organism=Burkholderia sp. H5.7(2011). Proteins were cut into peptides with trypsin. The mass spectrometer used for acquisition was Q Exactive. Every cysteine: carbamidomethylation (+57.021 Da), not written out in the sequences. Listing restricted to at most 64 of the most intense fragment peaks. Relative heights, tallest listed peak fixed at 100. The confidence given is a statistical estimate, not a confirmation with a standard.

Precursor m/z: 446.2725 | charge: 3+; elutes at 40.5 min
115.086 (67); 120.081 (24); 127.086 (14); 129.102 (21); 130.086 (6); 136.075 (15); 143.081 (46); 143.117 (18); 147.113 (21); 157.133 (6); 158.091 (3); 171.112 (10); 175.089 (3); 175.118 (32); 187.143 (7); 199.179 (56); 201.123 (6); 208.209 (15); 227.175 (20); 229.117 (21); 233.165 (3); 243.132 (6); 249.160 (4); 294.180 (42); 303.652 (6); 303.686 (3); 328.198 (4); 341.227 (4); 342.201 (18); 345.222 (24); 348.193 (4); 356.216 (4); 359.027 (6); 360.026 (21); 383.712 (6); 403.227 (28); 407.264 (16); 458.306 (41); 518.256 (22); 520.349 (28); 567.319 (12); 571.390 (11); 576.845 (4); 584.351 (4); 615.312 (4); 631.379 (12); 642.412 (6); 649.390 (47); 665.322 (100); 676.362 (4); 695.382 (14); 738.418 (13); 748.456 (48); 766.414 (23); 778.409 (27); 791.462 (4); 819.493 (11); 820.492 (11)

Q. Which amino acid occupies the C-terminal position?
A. Arginine [R].

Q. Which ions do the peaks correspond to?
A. 175.118 is y1 +R | 345.222 is y3 +GL | 458.306 is y4 +L | 571.390 is y5 +I | 576.845 is y10(2+) | 341.227 is b3 +ALR | 567.319 is b5 +PE | 695.382 is b6 +Q | 348.193 is b6(2+) | 766.414 is b7 +A | 383.712 is b7(2+) | 158.091 is y1-17 | 328.198 is y3-17 | 157.133 is a2 | 738.418 is a7

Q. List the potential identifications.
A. ALRPEQAILGLR (very strong)
Probable second peptide in the scan: AAVELLFK (2+, m/z 445.77): 143.081 is b2 | 147.113 is y1 | 294.180 is y2 | 407.264 is y3 | 520.349 is y4 | 649.390 is y5 | 748.456 is y6 | 819.493 is y7